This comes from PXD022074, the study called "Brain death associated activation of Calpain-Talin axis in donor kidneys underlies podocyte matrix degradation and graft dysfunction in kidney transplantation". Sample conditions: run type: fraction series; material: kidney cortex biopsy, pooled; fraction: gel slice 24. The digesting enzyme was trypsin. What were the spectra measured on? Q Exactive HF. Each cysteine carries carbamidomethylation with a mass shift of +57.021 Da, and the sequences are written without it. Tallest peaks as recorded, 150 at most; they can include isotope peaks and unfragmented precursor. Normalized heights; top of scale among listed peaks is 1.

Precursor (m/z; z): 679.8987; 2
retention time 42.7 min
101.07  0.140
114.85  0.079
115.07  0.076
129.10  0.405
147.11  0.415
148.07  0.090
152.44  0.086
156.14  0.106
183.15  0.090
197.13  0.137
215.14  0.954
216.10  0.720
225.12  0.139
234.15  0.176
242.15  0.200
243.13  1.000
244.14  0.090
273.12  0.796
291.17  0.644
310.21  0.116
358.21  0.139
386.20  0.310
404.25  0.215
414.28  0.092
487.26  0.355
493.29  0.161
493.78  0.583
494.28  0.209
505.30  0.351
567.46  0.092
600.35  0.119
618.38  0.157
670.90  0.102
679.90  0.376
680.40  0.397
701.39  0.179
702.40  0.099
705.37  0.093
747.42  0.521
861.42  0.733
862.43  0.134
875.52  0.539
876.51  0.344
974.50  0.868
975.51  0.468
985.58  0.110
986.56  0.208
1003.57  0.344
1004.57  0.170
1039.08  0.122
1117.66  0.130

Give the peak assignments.
immonium Q = 101.07, y1-H2O = 129.10, y1 = 147.11, a2 = 215.14, b2-H2O = 225.12, y2 = 234.15, internal-IQ = 242.15, b2 = 243.13, b2+i = 244.14, y3 = 291.17, y4 = 404.25, y9-H2O²⁺ = 493.29, y9-NH3²⁺ = 493.78, y9-NH3²⁺+i = 494.28, y5 = 505.30, y6 = 618.38, p²⁺ = 679.90, p²⁺+i = 680.40, y7 = 747.42, y8 = 875.52, y8+i = 876.51, y9-NH3 = 986.56, y9 = 1003.57

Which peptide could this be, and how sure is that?
ELIQKELTIGSK, high
Probably mixed in: NTGIICTIGPASR (2+), giving b2 = 216.10, b3 = 273.12, b4 = 386.20, y5 = 487.26, y6 = 600.35, y7 = 701.39, y8 = 861.42, y9 = 974.50